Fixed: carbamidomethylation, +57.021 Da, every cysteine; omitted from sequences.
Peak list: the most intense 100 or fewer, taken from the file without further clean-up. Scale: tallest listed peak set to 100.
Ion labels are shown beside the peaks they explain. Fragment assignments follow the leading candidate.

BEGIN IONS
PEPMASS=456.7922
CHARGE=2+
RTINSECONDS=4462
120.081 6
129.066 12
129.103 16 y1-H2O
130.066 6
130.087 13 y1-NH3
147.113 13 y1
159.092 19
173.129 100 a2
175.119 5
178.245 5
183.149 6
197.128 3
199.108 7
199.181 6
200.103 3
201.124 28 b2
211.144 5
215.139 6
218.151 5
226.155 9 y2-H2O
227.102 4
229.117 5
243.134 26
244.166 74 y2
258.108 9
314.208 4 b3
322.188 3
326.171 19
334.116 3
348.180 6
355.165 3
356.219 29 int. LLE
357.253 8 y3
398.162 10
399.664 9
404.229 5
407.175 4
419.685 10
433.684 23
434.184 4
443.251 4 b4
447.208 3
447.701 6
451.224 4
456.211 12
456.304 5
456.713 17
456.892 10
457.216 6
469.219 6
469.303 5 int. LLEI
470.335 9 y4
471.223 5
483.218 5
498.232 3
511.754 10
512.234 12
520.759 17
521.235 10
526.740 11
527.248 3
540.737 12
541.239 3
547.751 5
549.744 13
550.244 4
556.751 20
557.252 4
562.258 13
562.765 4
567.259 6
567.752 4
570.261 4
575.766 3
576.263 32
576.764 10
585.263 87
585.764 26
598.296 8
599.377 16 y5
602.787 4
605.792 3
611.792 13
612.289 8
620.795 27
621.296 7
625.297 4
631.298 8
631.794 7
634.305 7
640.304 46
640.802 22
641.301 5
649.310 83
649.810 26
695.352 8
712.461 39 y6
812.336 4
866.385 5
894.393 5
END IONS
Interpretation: SLLEIIPK (99%)
Calculated mass: 911.5692 Da; Backbone bonds with an ion: 6 of 7; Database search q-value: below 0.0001

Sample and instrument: Species: Moorella thermoacetica ATCC 39073. Proteomics of the Moorella thermoacetica-CdS photosynthetic biohybrid system, aiming to clarify electron transport, CO2 fixation and energy production. The sample: strain: ATCC 39073. The enzyme used for digestion was trypsin. These are HCD spectra acquired on Orbitrap Fusion Lumos.